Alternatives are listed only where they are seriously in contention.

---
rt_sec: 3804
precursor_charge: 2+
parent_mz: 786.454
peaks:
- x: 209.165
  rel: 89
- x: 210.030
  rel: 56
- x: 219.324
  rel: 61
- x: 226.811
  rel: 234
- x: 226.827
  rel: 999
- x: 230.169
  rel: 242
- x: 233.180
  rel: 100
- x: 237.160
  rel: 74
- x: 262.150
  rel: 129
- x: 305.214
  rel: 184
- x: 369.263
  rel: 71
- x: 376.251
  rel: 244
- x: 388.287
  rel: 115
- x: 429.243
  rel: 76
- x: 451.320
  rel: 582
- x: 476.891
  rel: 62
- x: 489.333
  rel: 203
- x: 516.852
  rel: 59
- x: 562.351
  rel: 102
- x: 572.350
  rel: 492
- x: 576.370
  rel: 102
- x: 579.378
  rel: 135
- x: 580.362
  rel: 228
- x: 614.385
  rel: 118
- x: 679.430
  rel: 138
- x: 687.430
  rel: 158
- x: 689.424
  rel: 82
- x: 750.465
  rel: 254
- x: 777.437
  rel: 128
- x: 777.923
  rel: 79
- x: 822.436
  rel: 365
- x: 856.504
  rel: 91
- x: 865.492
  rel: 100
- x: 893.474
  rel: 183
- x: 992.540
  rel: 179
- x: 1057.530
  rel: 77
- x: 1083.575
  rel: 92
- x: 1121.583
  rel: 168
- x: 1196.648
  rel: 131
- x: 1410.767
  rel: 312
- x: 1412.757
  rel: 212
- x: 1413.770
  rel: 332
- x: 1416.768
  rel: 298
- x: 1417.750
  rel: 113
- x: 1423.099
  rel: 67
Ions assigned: 451.320 -> y1+ | 580.362 -> y2+ | 679.430 -> y3+ | 750.465 -> y4+ | 865.492 -> y5+ | 1083.575 -> y7+ | 1196.648 -> y8+ | 376.251 -> b1+ | 489.333 -> b2+ | 576.370 -> b3+ | 822.436 -> b5+ | 893.474 -> b6+ | 992.540 -> b7+ | 1121.583 -> b8+ | 562.351 -> y2-H2O+ | 777.437 -> parent-H2O++ | 305.214 -> whole tag
Peptide call: (tmtpro)-ALSMDAVQ(deam)K(tmtpro)
Conf.: 0.99
PTMs: a TMTpro tag on the N-terminus, deamidation on Q8 and a TMTpro tag on K9 | Elemental formula: C56[13C]14H120N12[15N]4O21S | Matched intensity: 41% | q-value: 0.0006 | Precursor neutral mass: 1570.893 Da

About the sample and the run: Proteolytic enzyme: trypsin. These spectra were measured on Orbitrap Fusion Lumos.